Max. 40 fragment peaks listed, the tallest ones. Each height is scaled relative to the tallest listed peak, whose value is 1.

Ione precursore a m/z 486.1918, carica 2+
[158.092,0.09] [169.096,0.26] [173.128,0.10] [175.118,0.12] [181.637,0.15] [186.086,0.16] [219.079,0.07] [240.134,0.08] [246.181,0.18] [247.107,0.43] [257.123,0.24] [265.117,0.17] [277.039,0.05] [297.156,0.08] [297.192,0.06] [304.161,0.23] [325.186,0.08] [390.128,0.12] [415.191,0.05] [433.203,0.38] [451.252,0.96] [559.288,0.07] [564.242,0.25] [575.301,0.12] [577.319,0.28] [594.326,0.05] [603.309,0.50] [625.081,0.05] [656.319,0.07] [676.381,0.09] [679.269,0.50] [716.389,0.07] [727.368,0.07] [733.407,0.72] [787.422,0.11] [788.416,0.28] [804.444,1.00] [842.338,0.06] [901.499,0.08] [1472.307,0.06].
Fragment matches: 175.118 is y1 | 304.161 is y2 | 433.203 is y3 | 564.242 is y4 | 679.269 is y5 | 842.338 is y6 | 158.092 is y1-NH3 | 415.191 is y3-H2O | 390.128 is b3-H2O | 265.117 is a2
Top hit: EYDMEER - 99%
Calculated mass: 970.3702 Da | Precursor mass error: -1.2 ppm | Matched intensity: 23% | Backbone bonds with an ion: 6 of 6 | Species: Saccharomyces cerevisiae | Observed mass: 970.369 Da | Residues whose order the peaks leave open: none

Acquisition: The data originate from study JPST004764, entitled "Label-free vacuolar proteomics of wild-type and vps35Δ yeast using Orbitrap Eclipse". The sample is from Saccharomyces cerevisiae. Conditions of this sample: strain: BY4741; material: isolated vacuoles; genotype: vps35 deletion; time: stationary phase. The protease used was trypsin. How were the spectra acquired? On Orbitrap Eclipse, using HCD.